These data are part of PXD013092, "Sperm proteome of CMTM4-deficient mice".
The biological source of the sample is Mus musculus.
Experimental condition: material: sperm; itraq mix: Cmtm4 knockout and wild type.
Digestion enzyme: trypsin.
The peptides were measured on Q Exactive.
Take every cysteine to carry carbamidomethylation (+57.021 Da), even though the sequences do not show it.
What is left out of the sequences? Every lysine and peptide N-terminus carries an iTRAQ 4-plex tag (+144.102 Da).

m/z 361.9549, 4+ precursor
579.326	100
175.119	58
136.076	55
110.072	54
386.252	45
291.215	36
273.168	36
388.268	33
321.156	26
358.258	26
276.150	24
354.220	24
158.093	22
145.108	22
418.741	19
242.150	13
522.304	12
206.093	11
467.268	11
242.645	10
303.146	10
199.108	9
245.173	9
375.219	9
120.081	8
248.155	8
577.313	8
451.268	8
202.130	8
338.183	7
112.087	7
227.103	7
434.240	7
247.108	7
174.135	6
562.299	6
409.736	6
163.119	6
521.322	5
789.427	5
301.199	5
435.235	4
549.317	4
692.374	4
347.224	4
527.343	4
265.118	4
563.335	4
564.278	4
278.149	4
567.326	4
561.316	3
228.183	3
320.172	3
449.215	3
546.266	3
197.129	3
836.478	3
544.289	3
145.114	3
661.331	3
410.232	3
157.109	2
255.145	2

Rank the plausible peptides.
MVHPEYRPK - firm

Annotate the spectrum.
y1 = 291.22, y2 = 388.27, y4++ = 354.22, y5 = 836.48, y5++ = 418.74, y6++ = 467.27, b1 = 276.15, b2 = 375.22, y3-NH3 = 527.34, y5-H2O++ = 409.74, y5-NH3++ = 410.23, a1 = 248.16, a2 = 347.22, EYR internal = 449.22, PEYR internal = 546.27, Imm-H = 110.07, Imm-R-NH3 = 112.09, Imm-Y = 136.08, intact tag = 145.11

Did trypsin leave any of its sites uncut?
No.

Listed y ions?
y1, y2, y4, y5 and y6.

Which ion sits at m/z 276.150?
For m/z 276.150, the assignment is b1: the first residue (M), charge 1+.